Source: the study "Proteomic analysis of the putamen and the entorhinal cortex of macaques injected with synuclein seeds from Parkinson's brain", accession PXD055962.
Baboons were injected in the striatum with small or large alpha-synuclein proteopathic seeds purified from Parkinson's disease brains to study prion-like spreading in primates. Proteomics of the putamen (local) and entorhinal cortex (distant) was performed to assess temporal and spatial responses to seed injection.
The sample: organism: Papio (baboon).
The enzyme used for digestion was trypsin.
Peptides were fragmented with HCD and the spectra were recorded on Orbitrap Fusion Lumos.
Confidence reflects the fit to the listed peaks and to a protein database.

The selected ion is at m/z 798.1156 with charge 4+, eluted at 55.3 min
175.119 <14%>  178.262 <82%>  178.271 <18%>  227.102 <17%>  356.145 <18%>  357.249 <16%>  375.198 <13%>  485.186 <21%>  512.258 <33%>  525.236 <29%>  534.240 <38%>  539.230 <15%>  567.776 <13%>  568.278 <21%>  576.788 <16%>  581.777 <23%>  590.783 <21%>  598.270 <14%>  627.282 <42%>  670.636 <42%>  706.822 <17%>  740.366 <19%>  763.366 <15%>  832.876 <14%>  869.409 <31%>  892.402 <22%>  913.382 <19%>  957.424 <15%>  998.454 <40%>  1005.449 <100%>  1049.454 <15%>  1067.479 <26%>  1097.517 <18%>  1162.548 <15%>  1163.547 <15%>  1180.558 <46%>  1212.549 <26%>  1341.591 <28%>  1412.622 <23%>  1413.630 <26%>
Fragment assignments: y(17)++ 1005.449, b(11) 1180.558, y(5) 627.282, y(17)+++ 670.636, y(8) 998.454, b(10)++ 534.240, y(4) 512.258, y(7) 869.409, b(10)-H2O++ 525.236, y(11) 1341.591, y(10) 1212.549, b(10) 1067.479, y(12) iso1 1413.630, y(12) 1412.622, b(11)-H2O++ 581.777, y(15)++ 892.402, b(11)++ 590.783, int(PEEE) 485.186, y(6) 740.366, y(9) 1097.517, int(PEE) 356.145, int(PE) 227.102, y(12)++ 706.822, y(13)++ 763.366, b(10)-H2O 1049.454, b(11)-H2O iso1 1163.547, b(11)-H2O 1162.548, b(15)++ 832.876, y(1) 175.119, y(10)-NH3++ 598.270, y(3) 375.198
Potential peptides:
#1 EAGHGTQKEEIPEEELAEDVEEIDHAER (99%)
Chemical formula: C132H205N37O55
Error: -1.5 ppm
Share of listed intensity explained: 79%
Cleavages seen: 15 of 27
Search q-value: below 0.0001
Protein match: Calcium-transporting ATPase (ATP2B1, A0A2I3NF68)
Residues: 1071-1098
Order not shown by the fragments: E1-E10, P12-E13, A26-E27